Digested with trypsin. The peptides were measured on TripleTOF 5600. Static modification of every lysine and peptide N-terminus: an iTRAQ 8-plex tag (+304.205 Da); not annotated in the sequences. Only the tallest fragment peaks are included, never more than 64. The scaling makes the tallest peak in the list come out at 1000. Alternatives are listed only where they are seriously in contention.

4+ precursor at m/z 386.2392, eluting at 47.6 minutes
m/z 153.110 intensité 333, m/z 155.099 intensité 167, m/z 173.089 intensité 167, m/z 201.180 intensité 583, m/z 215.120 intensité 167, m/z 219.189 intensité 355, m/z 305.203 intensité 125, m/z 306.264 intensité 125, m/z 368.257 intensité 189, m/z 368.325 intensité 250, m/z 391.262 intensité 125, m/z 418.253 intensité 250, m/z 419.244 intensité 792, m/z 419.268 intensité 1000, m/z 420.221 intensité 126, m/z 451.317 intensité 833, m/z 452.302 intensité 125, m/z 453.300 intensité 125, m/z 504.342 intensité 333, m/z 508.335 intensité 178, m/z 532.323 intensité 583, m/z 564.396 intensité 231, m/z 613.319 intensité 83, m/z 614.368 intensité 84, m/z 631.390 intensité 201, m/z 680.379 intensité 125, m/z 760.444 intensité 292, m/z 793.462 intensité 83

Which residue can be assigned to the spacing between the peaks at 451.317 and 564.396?
Taking the difference yields 113.079, in agreement with leucine or isoleucine (L/I), residue mass 113.084.

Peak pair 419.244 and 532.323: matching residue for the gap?
Gap of 113.079 observed, consistent with residue mass 113.084 for leucine or isoleucine (L/I).

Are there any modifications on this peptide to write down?
No modifications to list.

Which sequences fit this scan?
NLVEAFLK (confidence 0.99)

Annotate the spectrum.
451.32 y1 | 419.24 b1 | 532.32 b2 | 504.34 a2 | 760.44 b4 | 564.40 y2 | 631.39 b3 | 305.20 intact tag | 391.26 a1 | 614.37 b3-NH3

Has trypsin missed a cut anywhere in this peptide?
Count: 0.

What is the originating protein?
tRNA-binding protein (TEU_06985, A0A097QUE2), residues 233 to 240.

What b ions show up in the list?
b1, b2, b3 and b4.